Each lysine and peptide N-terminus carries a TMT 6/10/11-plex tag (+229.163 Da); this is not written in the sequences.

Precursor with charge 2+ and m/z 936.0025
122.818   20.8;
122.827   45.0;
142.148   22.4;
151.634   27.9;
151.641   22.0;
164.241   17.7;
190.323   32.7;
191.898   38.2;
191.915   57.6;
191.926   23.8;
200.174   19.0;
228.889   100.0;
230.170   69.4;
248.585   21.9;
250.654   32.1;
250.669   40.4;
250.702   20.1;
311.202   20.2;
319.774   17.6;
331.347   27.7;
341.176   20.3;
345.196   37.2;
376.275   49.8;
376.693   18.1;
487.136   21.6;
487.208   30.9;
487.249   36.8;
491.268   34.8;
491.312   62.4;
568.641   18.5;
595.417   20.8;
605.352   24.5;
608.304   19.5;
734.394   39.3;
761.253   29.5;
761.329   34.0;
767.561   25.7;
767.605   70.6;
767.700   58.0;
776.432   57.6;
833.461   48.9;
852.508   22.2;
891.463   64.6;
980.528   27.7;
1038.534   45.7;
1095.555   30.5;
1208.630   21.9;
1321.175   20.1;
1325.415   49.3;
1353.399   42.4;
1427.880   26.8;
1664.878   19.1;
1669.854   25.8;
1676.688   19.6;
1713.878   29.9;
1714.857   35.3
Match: DFIEVFN[Deamidated]EEAAK, probability 99%
Molecular formula: C80[13C]8H133N15[15N]2O27
Error: +7.4 ppm
Share of listed intensity explained: 26%
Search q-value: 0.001
Protein: GMP synthase [glutamine-hydrolyzing] (guaA, O85192)
Measured neutral mass: 1869.990 Da
Explained peaks:
122.818   20.8 ?;
122.827   45.0 ?;
142.148   22.4 ?;
151.634   27.9 ?;
151.641   22.0 ?;
164.241   17.7 ?;
190.323   32.7 ?;
191.898   38.2 ?;
191.915   57.6 ?;
191.926   23.8 ?;
200.174   19.0 ?;
228.889   100.0 ?;
230.170   69.4 intact tag;
248.585   21.9 ?;
250.654   32.1 ?;
250.669   40.4 ?;
250.702   20.1 ?;
311.202   20.2 ?;
319.774   17.6 ?;
331.347   27.7 ?;
341.176   20.3 ?;
345.196   37.2 b1;
376.275   49.8 y1;
376.693   18.1 ?;
487.136   21.6 ?;
487.208   30.9 ?;
487.249   36.8 ?;
491.268   34.8 ?;
491.312   62.4 ?;
568.641   18.5 ?;
595.417   20.8 ?;
605.352   24.5 b3;
608.304   19.5 ?;
734.394   39.3 b4;
761.253   29.5 ?;
761.329   34.0 ?;
767.561   25.7 ?;
767.605   70.6 ?;
767.700   58.0 ?;
776.432   57.6 y5;
833.461   48.9 b5;
852.508   22.2 ?;
891.463   64.6 y6;
980.528   27.7 b6;
1038.534   45.7 y7;
1095.555   30.5 b7;
1208.630   21.9 ?;
1321.175   20.1 ?;
1325.415   49.3 ?;
1353.399   42.4 ?;
1427.880   26.8 ?;
1664.878   19.1 ?;
1669.854   25.8 ?;
1676.688   19.6 ?;
1713.878   29.9 ?;
1714.857   35.3 ?

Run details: Source species: Lacticaseibacillus rhamnosus. Experimental condition: strain: BS-Pro-8 (KCTC 15876BP); material: bacterial vesicles (extracellular vesicles and cell-derived vesicles, pooled); method: TMT 6-plex, nano-LC C18, Orbitrap Exploris 480; tmt channels: extracellular vesicles and cell-derived vesicles. Digestion: trypsin. Fragmentation by HCD.